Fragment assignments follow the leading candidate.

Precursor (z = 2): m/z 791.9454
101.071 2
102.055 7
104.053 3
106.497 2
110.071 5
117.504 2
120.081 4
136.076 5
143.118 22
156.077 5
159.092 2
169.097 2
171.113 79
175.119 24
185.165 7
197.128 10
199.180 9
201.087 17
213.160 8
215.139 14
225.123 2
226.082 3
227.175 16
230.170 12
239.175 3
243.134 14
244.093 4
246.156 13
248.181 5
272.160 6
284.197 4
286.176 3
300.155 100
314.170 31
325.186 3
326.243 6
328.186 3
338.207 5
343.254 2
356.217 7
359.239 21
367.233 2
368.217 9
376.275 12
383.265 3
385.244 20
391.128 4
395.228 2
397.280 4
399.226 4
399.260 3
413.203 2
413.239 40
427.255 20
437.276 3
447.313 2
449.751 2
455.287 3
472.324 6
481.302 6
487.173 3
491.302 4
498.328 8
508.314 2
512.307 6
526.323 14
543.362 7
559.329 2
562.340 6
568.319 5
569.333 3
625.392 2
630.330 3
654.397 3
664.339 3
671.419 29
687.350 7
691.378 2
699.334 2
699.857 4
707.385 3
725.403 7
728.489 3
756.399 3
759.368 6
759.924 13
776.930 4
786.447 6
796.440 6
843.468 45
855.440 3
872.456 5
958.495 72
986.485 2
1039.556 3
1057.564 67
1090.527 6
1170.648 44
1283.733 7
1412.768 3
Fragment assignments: y1+ = 175.119 | y2+ = 246.156 | y3+ = 359.239 | y4+ = 472.324 | y5+ = 543.362 | y6+ = 671.419 | y7+ = 786.447 | y8+ = 843.468 | y9+ = 958.495 | y10+ = 1057.564 | y11+ = 1170.648 | y12+ = 1283.733 | y13+ = 1412.768 | b2+ = 171.113 | b3+ = 300.155 | b4+ = 413.239 | b5+ = 526.323 | b6+ = 625.392 | y6-NH3+ = 654.397 | y10-H2O+ = 1039.556 | b4-H2O+ = 395.228 | b5-H2O+ = 508.314 | a2+ = 143.118 | a3+ = 272.160 | a4+ = 385.244 | a5+ = 498.328 | internal LV-CO = 185.165 | internal IL-CO = 199.180 | internal AE = 201.087 | internal LV = 213.160 | internal EI-CO = 215.139 | internal EI-H2O = 225.123 | internal IL = 227.175 | internal EI = 243.134 | internal DQ = 244.093 | internal AEI = 314.170 | internal ILV = 326.243 | internal LVD = 328.186 | internal EIL-H2O = 338.207 | internal EIL = 356.217 | internal AEIL = 427.255 | internal EILV = 455.287 | immonium Q = 101.071 | immonium E = 102.055
Peptide call: VAEILVDGDQAILAR
Assignment confidence: 99%
Calculated mass: 1581.8726 Da | Mass error: +2.3 ppm | Intensity explained: 77% | Bonds covered: 13 of 14 | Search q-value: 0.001 | Source protein: Diaminopimelate decarboxylase (lysA, A0ABX6NBZ9) | Taxon: Oceanidesulfovibrio marinus | Neutral mass: 1581.876 Da | Order taken from the database: V1-A2

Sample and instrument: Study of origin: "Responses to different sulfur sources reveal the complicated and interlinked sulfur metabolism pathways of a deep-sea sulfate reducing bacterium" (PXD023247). Sample: Oceanidesulfovibrio marinus. Recorded for this sample: run type: fraction series; strain: CS1; material: cells. Proteolytic enzyme: trypsin. Tandem mass spectra were obtained on Q Exactive Plus by means of HCD fragmentation.